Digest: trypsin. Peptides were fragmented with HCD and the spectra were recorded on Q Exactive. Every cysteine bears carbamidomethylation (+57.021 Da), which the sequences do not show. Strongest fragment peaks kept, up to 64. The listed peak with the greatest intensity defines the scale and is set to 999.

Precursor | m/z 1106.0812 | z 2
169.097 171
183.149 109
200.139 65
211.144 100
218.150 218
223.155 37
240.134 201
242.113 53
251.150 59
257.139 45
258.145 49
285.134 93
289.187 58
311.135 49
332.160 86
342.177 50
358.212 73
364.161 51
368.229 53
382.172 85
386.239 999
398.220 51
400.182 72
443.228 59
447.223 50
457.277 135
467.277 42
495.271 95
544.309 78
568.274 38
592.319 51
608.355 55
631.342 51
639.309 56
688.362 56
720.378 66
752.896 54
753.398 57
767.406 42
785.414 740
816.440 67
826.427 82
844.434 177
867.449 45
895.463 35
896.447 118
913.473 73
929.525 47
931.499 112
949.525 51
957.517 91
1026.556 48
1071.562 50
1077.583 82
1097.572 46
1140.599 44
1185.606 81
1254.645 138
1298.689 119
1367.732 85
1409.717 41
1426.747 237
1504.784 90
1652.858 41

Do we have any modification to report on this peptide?
Modifications to report: none.

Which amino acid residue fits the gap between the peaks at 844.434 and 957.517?
The gap amounts to 113.083; the matching residue is leucine or isoleucine (L/I) at residue mass 113.084.

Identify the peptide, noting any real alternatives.
VSYPIFHINNIQPGSSAPAAK
Probability: 99%

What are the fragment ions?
[(218.150, "y2"), (289.187, "y3"), (386.239, "y4"), (457.277, "y5"), (544.309, "y6"), (631.342, "y7"), (688.362, "y8"), (785.414, "y9"), (913.473, "y10"), (1026.556, "y11"), (1140.599, "y12"), (1254.645, "y13"), (1367.732, "y14"), (1504.784, "y15"), (752.896, "y15^2"), (826.427, "y16^2"), (931.499, "y18^2"), (447.223, "b4"), (844.434, "b7"), (957.517, "b8"), (1071.562, "b9"), (1185.606, "b10"), (1298.689, "b11"), (1426.747, "b12"), (200.139, "y2-18"), (368.229, "y4-18"), (767.406, "y9-18"), (895.463, "y10-18"), (896.447, "y10-17"), (169.097, "b2-18"), (332.160, "b3-18"), (1409.717, "b12-17"), (753.398, "b13-18^2"), (816.440, "a7"), (929.525, "a8"), (1097.572, "parent-17^2"), (183.149, "int PI-28"), (211.144, "int PI"), (223.155, "int HI-28"), (240.134, "int APA"), (242.113, "int PGS"), (251.150, "int HI"), (257.139, "int FH-28"), (285.134, "int FH"), (342.177, "int INN"), (358.212, "int PIF"), (398.220, "int IFH"), (400.182, "int PGSSA"), (495.271, "int PIFH"), (608.355, "int PIFHI")]

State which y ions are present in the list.
y2, y3, y4, y5, y6, y7, y8, y9, y10, y11, y12, y13, y14, y15, y16 and y18.

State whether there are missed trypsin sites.
There are none.

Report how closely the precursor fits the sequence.
The calculated m/z equals 1106.0815; accordingly, the error equals -0.3 ppm.